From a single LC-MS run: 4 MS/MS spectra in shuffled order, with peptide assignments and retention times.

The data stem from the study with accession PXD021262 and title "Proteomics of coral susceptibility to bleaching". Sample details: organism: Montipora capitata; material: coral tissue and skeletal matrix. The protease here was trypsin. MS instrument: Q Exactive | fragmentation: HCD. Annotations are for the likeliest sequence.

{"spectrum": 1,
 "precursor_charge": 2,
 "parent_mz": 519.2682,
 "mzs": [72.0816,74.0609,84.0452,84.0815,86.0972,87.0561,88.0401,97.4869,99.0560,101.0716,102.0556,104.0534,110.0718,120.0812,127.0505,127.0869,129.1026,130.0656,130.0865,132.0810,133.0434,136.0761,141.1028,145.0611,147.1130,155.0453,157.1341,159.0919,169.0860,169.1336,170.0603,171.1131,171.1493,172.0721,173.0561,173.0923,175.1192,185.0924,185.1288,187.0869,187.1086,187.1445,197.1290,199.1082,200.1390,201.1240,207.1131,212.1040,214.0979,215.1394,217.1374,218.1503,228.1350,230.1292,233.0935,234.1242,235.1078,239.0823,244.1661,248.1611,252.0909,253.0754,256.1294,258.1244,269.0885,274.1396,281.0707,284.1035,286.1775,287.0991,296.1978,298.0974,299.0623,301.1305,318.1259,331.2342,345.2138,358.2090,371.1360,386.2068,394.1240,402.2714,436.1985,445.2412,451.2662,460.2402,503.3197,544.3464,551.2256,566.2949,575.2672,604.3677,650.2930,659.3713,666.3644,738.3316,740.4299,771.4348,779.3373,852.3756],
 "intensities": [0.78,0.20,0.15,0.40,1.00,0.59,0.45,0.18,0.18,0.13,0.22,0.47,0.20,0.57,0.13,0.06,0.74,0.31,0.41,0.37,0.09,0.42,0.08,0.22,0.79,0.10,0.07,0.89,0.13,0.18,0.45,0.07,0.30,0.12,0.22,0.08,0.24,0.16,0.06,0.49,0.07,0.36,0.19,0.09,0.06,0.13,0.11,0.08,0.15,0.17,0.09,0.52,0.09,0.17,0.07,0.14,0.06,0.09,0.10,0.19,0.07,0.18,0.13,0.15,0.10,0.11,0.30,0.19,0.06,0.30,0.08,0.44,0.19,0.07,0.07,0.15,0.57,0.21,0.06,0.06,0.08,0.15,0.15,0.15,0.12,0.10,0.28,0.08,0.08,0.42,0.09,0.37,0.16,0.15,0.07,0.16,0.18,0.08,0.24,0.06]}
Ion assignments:
- 147.11: y(1)
- 218.15: y(2)
- 331.23: y(3)
- 402.27: y(4)
- 503.32: y(5)
- 604.37: y(6)
- 173.06: b(2)
- 287.10: b(3)
- 129.10: y(1)-H2O
- 130.09: y(1)-NH3
- 200.14: y(2)-H2O
- 201.12: y(2)-NH3
- 155.05: b(2)-H2O
- 269.09: b(3)-H2O
- 88.04: a(1)
- 145.06: a(2)
- 256.13: internal TTA-H2O
- 274.14: internal TTA
- 286.18: internal TAI
- 74.06: immonium T
- 84.08: immonium K-NH3
- 86.10: immonium L/I
- 87.06: immonium N
- 120.08: immonium F
Matches:
1. DGNFTTAIAK (prob. 0.99)
tR = 57.1 min

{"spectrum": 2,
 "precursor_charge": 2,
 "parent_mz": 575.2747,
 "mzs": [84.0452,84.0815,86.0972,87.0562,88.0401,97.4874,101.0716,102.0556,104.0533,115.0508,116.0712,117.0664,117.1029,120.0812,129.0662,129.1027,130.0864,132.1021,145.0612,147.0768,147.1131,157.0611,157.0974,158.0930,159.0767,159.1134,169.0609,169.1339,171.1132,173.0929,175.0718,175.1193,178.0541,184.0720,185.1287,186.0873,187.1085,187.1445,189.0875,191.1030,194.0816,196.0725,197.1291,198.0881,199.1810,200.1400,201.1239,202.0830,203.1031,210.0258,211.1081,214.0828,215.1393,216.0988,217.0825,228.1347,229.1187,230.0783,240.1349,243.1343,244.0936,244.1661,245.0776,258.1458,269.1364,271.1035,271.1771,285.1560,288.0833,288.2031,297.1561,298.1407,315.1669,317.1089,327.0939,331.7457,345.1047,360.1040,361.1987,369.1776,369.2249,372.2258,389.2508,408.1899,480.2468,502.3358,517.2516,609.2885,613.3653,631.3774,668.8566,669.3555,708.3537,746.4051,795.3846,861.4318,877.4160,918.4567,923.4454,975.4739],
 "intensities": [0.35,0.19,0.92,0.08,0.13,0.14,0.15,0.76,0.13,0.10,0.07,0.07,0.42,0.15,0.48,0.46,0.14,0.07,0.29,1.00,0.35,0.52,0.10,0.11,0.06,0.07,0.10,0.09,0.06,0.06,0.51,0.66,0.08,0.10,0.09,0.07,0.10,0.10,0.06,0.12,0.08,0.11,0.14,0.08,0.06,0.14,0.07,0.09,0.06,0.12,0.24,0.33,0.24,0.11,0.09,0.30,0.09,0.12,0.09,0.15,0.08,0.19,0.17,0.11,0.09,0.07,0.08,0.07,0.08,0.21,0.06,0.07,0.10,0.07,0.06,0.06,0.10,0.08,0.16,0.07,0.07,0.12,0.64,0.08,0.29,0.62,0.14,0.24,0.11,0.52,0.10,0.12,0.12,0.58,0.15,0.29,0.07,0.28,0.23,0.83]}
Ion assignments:
- 175.12: y(1)
- 288.20: y(2)
- 389.25: y(3)
- 502.34: y(4)
- 631.38: y(5)
- 746.41: y(6)
- 861.43: y(7)
- 918.46: y(8)
- 975.47: y(9)
- 175.07: b(2)
- 158.09: y(1)-NH3
- 271.18: y(2)-NH3
- 372.23: y(3)-NH3
- 613.37: y(5)-H2O
- 157.06: b(2)-H2O
- 214.08: b(3)-H2O
- 271.10: b(4)-H2O
- 147.08: a(2)
- 87.06: internal GG-CO
- 115.05: internal GG
- 117.07: internal SG-CO
- 145.06: internal SG
- 184.07: internal SGG-H2O
- 187.14: internal IT-CO
- 197.13: internal IT-H2O
- 202.08: internal SGG
- 215.14: internal IT
- 217.08: internal DE-CO
- 230.08: internal GGD
- 243.13: internal EI
- 245.08: internal DE
- 288.08: internal GDD
- 317.11: internal SGGD
- 345.10: internal GGDD
- 360.10: internal DDE
- 84.05: immonium E-H2O
- 86.10: immonium L/I
- 88.04: immonium D
- 102.06: immonium E
Matches:
1. SSGGDDEITLR (prob. 0.99)
tR = 55.2 min

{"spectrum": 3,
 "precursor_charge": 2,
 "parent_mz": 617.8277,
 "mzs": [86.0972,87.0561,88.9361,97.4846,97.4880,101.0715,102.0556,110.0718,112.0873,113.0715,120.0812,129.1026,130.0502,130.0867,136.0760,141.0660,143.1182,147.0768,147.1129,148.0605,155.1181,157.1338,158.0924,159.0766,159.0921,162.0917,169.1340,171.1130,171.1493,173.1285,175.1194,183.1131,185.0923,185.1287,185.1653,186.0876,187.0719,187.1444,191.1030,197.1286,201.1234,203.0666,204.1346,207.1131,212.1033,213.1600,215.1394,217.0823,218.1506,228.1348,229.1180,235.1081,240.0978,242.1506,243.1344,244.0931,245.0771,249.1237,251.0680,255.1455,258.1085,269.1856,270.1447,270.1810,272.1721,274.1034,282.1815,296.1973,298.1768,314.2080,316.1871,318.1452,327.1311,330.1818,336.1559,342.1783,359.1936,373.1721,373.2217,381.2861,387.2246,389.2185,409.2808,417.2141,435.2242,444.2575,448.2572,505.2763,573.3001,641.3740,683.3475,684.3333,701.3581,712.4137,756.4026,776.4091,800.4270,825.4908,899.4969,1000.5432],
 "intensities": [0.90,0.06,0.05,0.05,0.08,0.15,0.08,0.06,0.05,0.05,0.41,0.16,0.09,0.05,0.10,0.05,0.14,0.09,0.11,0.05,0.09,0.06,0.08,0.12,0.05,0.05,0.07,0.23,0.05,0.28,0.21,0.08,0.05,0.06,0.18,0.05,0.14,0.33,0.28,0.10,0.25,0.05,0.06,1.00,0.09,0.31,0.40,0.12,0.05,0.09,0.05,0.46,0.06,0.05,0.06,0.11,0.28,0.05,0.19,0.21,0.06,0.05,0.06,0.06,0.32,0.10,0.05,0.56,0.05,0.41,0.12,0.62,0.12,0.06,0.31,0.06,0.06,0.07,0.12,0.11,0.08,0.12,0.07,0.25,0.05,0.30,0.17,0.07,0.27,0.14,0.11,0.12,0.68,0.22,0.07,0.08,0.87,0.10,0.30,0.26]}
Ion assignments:
- 175.12: y(1)
- 272.17: y(2)
- 373.22: y(3)
- 444.26: y(4)
- 573.30: y(5)
- 701.36: y(6)
- 800.43: y(7)
- 899.50: y(8)
- 1000.54: y(9)
- 235.11: b(2)
- 336.16: b(3)
- 435.22: b(4)
- 158.09: y(1)-NH3
- 255.15: y(2)-NH3
- 683.35: y(6)-H2O
- 684.33: y(6)-NH3
- 342.18: y(6)-H2O^2
- 318.15: b(3)-H2O
- 417.21: b(4)-H2O
- 207.11: a(2)
- 173.13: internal TV-CO
- 183.11: internal TV-H2O
- 201.12: internal TV
- 228.13: internal VQ
- 240.10: internal QE-H2O
- 249.12: internal FT
- 258.11: internal QE
- 270.14: internal ATP
- 101.07: immonium Q
- 102.06: immonium E
- 112.09: immonium R-NH3
- 120.08: immonium F
Matches:
1. SFTVVQEATPR (prob. 0.99)
tR = 64.2 min

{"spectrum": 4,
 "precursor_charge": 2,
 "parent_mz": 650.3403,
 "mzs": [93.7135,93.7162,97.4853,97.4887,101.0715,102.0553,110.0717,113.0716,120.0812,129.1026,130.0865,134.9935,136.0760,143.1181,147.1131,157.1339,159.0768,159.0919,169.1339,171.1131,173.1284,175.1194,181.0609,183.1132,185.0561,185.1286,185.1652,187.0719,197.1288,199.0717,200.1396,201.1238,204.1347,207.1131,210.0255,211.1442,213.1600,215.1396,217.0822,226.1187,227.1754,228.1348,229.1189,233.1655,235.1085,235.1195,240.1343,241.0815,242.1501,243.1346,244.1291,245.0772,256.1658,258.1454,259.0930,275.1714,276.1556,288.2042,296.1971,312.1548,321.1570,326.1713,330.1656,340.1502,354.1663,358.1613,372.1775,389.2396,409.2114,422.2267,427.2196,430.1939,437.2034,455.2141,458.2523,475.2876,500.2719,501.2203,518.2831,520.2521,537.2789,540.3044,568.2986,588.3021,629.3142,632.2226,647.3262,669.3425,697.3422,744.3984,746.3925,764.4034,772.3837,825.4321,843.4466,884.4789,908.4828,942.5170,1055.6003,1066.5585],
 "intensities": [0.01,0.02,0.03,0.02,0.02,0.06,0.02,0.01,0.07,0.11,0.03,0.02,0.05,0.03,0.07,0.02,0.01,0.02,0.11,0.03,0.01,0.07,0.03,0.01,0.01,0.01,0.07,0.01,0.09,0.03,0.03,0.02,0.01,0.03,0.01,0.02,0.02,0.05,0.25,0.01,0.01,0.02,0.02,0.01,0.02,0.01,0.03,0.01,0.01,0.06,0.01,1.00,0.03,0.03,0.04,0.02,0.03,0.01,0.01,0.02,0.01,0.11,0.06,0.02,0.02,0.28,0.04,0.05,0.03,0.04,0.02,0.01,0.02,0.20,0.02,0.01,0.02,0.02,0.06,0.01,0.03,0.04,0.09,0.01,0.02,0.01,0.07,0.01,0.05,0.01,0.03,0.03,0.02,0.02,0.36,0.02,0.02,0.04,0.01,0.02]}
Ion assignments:
- 147.11: y(1)
- 276.16: y(2)
- 389.24: y(3)
- 518.28: y(4)
- 647.33: y(5)
- 746.39: y(6)
- 843.45: y(7)
- 422.23: y(7)^2
- 942.52: y(8)
- 1055.60: y(9)
- 245.08: b(2)
- 358.16: b(3)
- 129.10: y(1)-H2O
- 130.09: y(1)-NH3
- 258.15: y(2)-H2O
- 500.27: y(4)-H2O
- 629.31: y(5)-H2O
- 825.43: y(7)-H2O
- 340.15: b(3)-H2O
- 217.08: a(2)
- 330.17: a(3)
- 169.13: internal VP-CO
- 185.17: internal LV-CO
- 197.13: internal VP
- 201.12: internal VE-CO
- 213.16: internal LV
- 215.14: internal EL-CO
- 229.12: internal VE
- 241.08: internal EE-H2O
- 243.13: internal EL
- 259.09: internal EE
- 296.20: internal VPV
- 326.17: internal PVE
- 354.17: internal EEL-H2O
- 372.18: internal EEL
- 455.21: internal PVEE
- 501.22: internal EELE
- 568.30: internal PVEEL
- 697.34: internal PVEELE
- 102.06: immonium E
Matches:
1. DELVPVEELEK (prob. 0.99)
tR = 80.9 min